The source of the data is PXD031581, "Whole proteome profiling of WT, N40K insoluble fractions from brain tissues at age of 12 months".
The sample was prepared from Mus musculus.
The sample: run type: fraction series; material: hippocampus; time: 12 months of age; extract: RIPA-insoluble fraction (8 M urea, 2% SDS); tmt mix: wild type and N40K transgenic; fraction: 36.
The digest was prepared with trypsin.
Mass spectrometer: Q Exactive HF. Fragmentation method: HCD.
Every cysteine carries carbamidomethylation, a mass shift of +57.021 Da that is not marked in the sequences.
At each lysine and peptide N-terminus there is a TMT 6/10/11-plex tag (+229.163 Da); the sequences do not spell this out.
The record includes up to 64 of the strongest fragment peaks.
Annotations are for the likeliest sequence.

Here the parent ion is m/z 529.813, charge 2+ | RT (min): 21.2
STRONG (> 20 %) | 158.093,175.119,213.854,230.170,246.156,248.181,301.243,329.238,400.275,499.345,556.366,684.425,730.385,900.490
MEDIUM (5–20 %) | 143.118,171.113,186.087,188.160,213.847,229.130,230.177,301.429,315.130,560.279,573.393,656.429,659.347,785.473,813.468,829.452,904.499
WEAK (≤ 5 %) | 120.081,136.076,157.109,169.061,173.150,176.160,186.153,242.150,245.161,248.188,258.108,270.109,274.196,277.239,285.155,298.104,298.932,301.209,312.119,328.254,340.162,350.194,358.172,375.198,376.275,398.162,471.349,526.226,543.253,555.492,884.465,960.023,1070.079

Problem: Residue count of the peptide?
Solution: Its length is 8 residues.

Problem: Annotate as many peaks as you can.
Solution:
y1 175.119
y2 246.156
y3 375.198
y5 560.279
y6 659.347
y7 730.385
b1 329.238
b2 400.275
b3 499.345
b4 556.366
b5 684.425
b6 813.468
y1-H2O 157.109
y1-NH3 158.093
y2-NH3 229.130
y3-NH3 358.172
y5-NH3 543.253
a1 301.243
a3 471.349
a5 656.429
a6 785.473
int. AV-CO 143.118
int. AV 171.113
int. GQ 186.087
int. QE 258.108
int. VGQ 285.155
int. GQE 315.130
tag ion 230.170

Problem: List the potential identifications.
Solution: VAVGQEAR (99%)

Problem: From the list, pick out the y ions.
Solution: y1, y2, y3, y5, y6 and y7.

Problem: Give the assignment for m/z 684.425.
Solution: The peak at m/z 684.425 is assigned to b5, which represents the first 5 residues (VAVGQ), charge 1+.